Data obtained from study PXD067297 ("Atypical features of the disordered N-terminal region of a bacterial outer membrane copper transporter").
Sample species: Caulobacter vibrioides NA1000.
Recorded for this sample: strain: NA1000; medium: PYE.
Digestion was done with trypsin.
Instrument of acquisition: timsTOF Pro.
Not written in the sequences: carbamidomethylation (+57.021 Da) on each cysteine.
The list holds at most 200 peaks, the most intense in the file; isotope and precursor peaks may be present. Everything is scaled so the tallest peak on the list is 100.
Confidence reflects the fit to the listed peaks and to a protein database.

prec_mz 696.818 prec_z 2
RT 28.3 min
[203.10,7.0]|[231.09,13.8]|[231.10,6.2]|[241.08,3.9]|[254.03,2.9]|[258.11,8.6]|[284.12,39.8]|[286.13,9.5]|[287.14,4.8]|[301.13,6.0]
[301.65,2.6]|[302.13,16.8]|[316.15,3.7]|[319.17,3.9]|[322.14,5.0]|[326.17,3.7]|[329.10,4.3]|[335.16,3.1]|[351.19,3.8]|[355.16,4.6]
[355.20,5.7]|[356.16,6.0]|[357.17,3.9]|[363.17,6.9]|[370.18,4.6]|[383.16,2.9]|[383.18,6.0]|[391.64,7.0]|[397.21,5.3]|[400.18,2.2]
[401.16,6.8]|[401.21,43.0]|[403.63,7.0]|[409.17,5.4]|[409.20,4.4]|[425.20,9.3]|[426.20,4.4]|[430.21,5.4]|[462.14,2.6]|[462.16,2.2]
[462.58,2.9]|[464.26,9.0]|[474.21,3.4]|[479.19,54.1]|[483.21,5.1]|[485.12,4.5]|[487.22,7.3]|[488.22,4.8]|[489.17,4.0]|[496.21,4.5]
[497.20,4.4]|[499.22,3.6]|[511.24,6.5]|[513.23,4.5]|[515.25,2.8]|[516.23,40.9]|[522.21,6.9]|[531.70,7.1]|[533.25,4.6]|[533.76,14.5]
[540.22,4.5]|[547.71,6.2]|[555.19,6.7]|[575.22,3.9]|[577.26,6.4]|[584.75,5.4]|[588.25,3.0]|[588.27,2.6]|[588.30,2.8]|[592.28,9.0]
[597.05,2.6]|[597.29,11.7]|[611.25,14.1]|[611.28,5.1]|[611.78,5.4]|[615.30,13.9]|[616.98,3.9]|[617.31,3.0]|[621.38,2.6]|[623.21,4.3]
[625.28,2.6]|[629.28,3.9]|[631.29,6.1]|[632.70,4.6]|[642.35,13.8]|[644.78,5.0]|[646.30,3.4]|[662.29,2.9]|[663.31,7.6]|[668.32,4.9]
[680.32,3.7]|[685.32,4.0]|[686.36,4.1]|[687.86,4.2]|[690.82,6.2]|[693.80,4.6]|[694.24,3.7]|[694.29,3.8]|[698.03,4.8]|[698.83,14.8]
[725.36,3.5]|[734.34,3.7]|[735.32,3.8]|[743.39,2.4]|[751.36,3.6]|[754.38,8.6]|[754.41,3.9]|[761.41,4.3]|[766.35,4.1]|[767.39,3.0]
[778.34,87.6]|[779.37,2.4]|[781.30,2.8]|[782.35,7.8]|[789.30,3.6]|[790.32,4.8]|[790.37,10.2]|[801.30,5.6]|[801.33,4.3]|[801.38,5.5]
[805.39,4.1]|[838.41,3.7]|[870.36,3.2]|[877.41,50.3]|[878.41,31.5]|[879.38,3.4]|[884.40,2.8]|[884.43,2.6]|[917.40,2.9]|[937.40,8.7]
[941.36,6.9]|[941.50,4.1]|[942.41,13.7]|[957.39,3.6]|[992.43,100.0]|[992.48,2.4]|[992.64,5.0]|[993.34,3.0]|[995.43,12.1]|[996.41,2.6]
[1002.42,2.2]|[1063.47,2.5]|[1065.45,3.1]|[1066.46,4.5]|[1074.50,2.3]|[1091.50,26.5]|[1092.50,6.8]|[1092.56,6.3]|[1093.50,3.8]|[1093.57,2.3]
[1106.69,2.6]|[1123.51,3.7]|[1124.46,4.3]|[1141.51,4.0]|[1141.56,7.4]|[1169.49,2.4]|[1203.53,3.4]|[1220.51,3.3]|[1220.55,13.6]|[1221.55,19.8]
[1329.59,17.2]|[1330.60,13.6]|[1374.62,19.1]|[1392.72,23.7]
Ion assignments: y3 at 319.17, y4 at 479.19, y5 at 592.28, y6 at 663.31, y7 at 778.34, y8 at 877.41, y9 at 992.43, y10 at 1091.50, y11 at 1220.55, b3 at 302.13, b4 at 401.21, b5 at 516.23, b6 at 615.30, b8 at 801.38, b10 at 1074.50, y4-NH3 at 462.16, y8-H2O 2+ at 430.21, y11-NH3 at 1203.53, b3-H2O at 284.12, b6-H2O at 597.29, int TE-CO at 203.10, int TE at 231.10, y8 13C at 878.41, y10 13C at 1092.50, y10 13C2 at 1093.50, y11 13C at 1221.55
Proposed sequence: ATEVDVDALCDGK
Est. probability: 0.99
Formula: C56H93N15O24S; Monoisotopic mass: 1391.6239 Da; Explained intensity: 45%; Cleavages seen: 9 of 12; Species: Caulobacter vibrioides